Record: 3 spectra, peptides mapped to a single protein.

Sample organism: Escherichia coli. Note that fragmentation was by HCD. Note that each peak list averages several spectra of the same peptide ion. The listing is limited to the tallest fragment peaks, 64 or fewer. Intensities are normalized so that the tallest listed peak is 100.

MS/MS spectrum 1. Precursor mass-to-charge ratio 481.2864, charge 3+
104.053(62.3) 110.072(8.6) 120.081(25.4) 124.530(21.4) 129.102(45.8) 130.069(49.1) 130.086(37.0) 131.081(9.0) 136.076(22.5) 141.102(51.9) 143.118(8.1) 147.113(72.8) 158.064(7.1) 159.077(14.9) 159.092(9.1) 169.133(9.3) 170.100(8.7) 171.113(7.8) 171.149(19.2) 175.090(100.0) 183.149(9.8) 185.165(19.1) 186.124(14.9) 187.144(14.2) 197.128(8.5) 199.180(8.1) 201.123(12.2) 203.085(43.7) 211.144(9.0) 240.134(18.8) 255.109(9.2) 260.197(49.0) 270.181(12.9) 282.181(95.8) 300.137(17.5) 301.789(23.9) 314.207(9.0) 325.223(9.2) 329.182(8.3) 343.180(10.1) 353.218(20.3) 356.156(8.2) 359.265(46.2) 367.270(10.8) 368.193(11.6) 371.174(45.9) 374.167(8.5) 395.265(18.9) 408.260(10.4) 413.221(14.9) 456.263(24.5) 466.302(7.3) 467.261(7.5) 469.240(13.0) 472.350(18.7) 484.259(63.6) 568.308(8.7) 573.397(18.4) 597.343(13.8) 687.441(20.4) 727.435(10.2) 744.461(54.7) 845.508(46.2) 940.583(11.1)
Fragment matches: immonium M at 104.053; y1-18 at 129.102; y1-17 at 130.086; TG-28 internal at 131.081; y1 at 147.113; TG internal at 159.077; a2 at 175.090; b2 at 203.085; APA internal at 240.134; y2 at 260.197; PAL internal at 282.181; b3 at 300.137; TIV internal at 314.207; NTI internal at 329.182; a4 at 343.180; APAL internal at 353.218; y3 at 359.265; b4 at 371.174; TGNT internal at 374.167; PALL internal at 395.265; a5 at 456.263; y4 at 472.350; b5 at 484.259; y5 at 573.397; b6 at 597.343; y6 at 687.441; y7-17 at 727.435; y7 at 744.461; y8 at 845.508; y9-18 at 940.583
Matches: {"MAPALLTGNTIVIK": 0.99}

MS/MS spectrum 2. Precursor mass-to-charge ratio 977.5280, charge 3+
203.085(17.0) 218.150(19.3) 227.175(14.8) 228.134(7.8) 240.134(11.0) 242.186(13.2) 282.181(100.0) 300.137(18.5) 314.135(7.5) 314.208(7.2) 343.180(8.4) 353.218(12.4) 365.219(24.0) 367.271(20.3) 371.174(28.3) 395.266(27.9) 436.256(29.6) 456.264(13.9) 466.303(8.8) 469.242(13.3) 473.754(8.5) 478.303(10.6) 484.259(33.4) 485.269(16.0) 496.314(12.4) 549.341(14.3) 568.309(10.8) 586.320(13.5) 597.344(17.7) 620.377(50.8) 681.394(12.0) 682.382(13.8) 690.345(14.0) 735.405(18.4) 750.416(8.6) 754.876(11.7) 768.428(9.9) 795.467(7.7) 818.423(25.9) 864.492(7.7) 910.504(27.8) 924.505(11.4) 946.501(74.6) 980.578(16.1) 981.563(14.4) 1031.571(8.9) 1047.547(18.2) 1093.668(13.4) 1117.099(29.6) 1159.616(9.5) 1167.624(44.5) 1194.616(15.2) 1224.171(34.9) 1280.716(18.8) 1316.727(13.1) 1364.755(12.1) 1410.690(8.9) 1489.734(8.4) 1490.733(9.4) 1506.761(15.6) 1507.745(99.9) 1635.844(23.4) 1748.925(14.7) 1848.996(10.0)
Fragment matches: b2 at 203.085; y2 at 218.150; LL internal at 227.175; APA internal at 240.134; IK internal at 242.186; PAL internal at 282.181; b3 at 300.137; PSE internal at 314.135; TIV internal at 314.208; a4 at 343.180; APAL internal at 353.218; y3 at 365.219; b4 at 371.174; PALL internal at 395.266; y4 at 436.256; a5 at 456.264; y9^2 at 473.754; b5 at 484.259; b5 13C at 485.269; PALLT internal at 496.314; y5 at 549.341; b6 at 597.344; y6 at 620.377; y7 at 735.405; y15^2 at 818.423; y17^2 at 924.505; y9 at 946.501; y19^2 at 1031.571; y10 at 1047.547; y21^2 at 1117.099; y22^2 at 1167.624; y11 at 1194.616; y23^2 at 1224.171; y24^2 at 1280.716; y26^2 at 1364.755; y13 at 1410.690; y14-18 at 1489.734; y14-18 13C at 1490.733; y14 at 1507.745; y15 at 1635.844; y16 at 1748.925
Matches: {"MAPALLTGNTIVIKPSEFTPNN[Deamidated]AIAFAK": 0.95, "MAPALLTGNTIVIKPSEFTPN[Deamidated]NAIAFAK": 0.05}
Localization is not certain.

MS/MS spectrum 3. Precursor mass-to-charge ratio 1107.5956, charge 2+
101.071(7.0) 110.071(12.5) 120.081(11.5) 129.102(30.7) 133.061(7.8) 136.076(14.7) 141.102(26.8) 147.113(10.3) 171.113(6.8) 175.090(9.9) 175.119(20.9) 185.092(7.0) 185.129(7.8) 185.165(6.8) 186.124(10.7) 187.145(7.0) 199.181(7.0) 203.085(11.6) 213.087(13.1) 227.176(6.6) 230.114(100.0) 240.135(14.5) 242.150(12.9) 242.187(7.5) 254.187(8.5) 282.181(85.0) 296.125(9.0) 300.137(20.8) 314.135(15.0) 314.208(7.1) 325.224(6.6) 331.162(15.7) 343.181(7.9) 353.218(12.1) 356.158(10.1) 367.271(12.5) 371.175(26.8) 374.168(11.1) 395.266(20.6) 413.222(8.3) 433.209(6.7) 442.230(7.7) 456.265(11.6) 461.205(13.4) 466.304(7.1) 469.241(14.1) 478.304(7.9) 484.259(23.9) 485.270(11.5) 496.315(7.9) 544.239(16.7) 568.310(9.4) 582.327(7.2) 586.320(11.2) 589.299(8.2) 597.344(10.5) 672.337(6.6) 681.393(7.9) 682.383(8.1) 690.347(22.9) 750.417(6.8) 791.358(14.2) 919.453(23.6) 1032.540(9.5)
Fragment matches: immonium F at 120.081; y1 at 133.061; a2 at 175.090; b2 at 203.085; y2-17 at 213.087; y2 at 230.114; APA internal at 240.135; PAL internal at 282.181; b3 at 300.137; y3-17 at 314.135; TIV internal at 314.208; y3 at 331.162; a4 at 343.181; APAL internal at 353.218; b4 at 371.175; TGNT internal at 374.168; PALL internal at 395.266; KPSE internal at 442.230; a5 at 456.265; y4-17 at 461.205; b5 at 484.259; b5 13C at 485.270; PALLT internal at 496.315; b6 at 597.344; y7 at 791.358; y8 at 919.453; y9 at 1032.540
Matches: {"MAPALLTGNTIVIKPSEFTPN": 0.99}

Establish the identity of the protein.
Lactaldehyde dehydrogenase (aldA, P25553).

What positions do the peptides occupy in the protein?
MAPALLTGNTIVIK (163-176), MAPALLTGNTIVIKPSEFTPN (163-183), MAPALLTGNTIVIKPSEFTPNNAIAFAK (163-190).

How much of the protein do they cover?
Of the 479 residues in the protein, the peptides cover 28, or 6%.